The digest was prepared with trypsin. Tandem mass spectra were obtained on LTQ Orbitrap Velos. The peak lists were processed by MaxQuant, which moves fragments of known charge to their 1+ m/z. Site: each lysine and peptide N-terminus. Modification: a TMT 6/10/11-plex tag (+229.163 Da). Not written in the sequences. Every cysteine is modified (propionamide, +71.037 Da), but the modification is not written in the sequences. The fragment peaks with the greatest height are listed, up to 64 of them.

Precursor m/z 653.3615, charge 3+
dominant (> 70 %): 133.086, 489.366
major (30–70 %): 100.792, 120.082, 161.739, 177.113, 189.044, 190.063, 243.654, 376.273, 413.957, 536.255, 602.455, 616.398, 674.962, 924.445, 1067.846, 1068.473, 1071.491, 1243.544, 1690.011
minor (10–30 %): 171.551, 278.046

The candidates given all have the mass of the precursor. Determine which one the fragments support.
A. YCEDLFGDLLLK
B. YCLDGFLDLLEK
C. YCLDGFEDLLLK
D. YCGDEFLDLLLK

Option A: YCEDLFGDLLLK.

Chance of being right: 0.99
Fragment annotation:
120.082 → imm F
376.273 → y1
489.366 → y2
602.455 → y3
924.445 → b5
1071.491 → b6
1243.544 → b8